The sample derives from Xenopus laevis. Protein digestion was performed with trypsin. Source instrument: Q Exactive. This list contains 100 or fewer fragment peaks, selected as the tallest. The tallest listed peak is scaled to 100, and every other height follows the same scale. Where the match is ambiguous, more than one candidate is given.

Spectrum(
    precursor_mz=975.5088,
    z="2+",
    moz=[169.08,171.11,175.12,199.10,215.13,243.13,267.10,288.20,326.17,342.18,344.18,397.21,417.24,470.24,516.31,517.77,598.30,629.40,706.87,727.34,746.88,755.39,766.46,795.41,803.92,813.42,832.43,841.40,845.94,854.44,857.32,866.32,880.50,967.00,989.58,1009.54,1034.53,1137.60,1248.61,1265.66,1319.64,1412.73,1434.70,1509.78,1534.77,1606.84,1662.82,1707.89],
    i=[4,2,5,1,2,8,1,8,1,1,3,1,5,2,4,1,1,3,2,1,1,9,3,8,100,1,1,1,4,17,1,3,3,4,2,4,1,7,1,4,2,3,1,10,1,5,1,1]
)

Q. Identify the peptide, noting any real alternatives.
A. IETPPFQQENHLVEIR 0.99

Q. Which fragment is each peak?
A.
243.13 b2
288.20 y2
326.17 b3-H2O
342.18 internal-PPF
344.18 b3
417.24 y3
470.24 internal-PPFQ
516.31 y4
598.30 internal-PPFQQ
629.40 y5
706.87 y11++
727.34 internal-PPFQQE
746.88 y12-NH3++
755.39 y12++
766.46 y6
795.41 b7-H2O
803.92 y13++
813.42 b7
845.94 y14-NH3++
854.44 y14++
880.50 y7
967.00 precursor-NH3++
1009.54 y8
1137.60 y9
1265.66 y10
1412.73 y11
1434.70 b12
1509.78 y12
1606.84 y13
1662.82 b14
1707.89 y14

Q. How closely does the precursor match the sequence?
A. Using the theoretical m/z of 975.5076, one obtains an error of +1.2 ppm.

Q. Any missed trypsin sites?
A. Zero.

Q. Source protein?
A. Vitellogenin-A2 (P18709), residues 897 to 912 (not unique: other genes encoding it, 1).